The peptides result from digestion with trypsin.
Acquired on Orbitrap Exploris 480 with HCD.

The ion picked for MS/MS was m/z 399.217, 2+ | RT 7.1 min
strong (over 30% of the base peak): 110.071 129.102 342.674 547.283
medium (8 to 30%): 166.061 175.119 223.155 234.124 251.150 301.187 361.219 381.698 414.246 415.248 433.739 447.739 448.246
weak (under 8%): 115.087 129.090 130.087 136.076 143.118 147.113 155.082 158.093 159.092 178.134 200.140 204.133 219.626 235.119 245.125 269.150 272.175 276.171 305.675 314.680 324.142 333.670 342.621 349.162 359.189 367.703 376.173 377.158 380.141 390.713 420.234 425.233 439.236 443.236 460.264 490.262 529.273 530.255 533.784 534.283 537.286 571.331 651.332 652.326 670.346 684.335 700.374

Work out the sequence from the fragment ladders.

Taking the precursor at m/z 399.217 with its charge of 2+, we get a neutral mass of 796.419 Da.

y series from the C-terminal end, starting value H2O + H+ (19.018):
y1 175.119: +156.101 = R
y3 361.219: +186.100 = perhaps S + V (order unknown)
y4 490.262: +129.043 = E
y5 547.283: +57.021 = G
y6 684.335: +137.052 = H
Difference between MH+ and the last y ion: 113.09 = L/I

Together the steps give LHGE[gap 186.100]R, with each open stretch written as its mass. Leu and Ile weigh the same, so both are written L.

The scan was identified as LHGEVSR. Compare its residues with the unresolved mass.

186.100 Da is VS, whose residues add up to 186.100.
The whole peptide comes to 796.419 Da, against 796.419 measured.

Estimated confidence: firm
Peak labels: immonium H = 110.071, y1-17 = 158.093, y1 = 175.119, a2 = 223.155, y2-17 = 245.125, b2 = 251.150, y6-18(2+) = 333.670, y6(2+) = 342.674, y3 = 361.219, y4 = 490.262, y5-18 = 529.273, y5-17 = 530.255, y5 = 547.283, y6 = 684.335